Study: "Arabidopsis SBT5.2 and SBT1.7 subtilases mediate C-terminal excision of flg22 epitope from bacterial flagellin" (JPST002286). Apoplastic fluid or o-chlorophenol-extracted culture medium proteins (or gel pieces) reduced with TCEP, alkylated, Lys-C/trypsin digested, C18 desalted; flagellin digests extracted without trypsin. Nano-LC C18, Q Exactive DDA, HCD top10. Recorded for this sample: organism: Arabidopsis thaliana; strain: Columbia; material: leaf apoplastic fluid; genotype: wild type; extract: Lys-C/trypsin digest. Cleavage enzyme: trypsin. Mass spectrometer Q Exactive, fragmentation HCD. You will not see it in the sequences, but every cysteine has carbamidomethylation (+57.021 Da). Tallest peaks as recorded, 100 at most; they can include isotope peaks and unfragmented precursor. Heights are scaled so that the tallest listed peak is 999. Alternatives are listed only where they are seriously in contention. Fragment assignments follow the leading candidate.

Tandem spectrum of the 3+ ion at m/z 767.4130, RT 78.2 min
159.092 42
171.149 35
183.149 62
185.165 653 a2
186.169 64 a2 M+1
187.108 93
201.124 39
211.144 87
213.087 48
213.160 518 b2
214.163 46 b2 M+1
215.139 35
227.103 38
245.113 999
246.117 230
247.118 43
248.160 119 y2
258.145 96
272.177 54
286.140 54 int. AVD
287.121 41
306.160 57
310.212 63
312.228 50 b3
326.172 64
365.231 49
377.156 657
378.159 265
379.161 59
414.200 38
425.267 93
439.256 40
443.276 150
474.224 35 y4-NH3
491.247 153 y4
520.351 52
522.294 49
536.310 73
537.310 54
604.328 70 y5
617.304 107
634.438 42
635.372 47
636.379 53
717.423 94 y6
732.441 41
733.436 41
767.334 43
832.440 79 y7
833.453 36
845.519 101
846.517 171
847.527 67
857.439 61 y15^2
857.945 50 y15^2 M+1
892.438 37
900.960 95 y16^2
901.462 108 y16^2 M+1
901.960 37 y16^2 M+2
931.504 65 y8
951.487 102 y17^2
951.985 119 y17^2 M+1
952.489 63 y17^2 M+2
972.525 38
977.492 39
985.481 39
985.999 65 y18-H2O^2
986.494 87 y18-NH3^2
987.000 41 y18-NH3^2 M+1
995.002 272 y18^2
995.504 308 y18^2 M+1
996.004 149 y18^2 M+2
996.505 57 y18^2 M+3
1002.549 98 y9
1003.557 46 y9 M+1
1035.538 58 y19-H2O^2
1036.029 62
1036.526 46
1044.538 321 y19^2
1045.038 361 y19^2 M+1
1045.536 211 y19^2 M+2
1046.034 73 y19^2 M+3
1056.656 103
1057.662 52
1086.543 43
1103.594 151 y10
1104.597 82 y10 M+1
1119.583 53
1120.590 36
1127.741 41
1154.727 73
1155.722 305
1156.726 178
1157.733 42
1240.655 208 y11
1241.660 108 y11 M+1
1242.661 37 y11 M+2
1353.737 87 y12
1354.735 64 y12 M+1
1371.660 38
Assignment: LVVSTSCSLLHTAVDLINETK (99%)
Modified residues: only the fixed ones
Monoisotopic mass: 2299.2093 Da
Mass error: +3.4 ppm
Bonds covered: 15 of 20
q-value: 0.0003
Observed mass: 2299.217 Da
Order not fixed by the main ion series: L1-V2, C7-L9, N18-E19, T20-K21